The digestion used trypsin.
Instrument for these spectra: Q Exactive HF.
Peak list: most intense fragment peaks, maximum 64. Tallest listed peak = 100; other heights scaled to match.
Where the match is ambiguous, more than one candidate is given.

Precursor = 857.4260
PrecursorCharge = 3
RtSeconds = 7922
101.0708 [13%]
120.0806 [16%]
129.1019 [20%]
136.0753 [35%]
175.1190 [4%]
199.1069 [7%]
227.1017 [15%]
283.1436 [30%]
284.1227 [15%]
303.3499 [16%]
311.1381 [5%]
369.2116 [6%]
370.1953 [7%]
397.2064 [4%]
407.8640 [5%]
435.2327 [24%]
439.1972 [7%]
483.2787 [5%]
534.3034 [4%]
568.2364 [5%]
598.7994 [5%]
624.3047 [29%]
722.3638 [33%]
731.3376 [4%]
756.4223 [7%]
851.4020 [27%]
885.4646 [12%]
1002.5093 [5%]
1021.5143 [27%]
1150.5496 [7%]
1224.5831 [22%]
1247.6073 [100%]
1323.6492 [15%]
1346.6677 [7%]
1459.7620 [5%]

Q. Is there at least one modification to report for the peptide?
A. Negative.

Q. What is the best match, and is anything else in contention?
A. YFQEGTAADKLVPEGIEGMVPYR [very strong]

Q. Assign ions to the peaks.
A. 1247.6073 -> y11, 136.0753 -> immonium Y, 722.3638 -> y6, 283.1436 -> a2, 624.3047 -> y11 2+, 1021.5143 -> y9, 851.4020 -> y7, 435.2327 -> y3, 1224.5831 -> b11, 120.0806 -> immonium F, 1323.6492 -> b12, 227.1017 -> internal-PE, 284.1227 -> internal-PEG, 101.0708 -> immonium Q, 439.1972 -> b3, 1346.6677 -> y12, 1150.5496 -> y10, 199.1069 -> internal-PE-CO, 311.1381 -> b2, 568.2364 -> b4, 1459.7620 -> y13, 534.3034 -> y4, 397.2064 -> internal-PEGI, 175.1190 -> y1

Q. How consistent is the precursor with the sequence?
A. The error is +1.5 ppm relative to the theoretical m/z of 857.4247.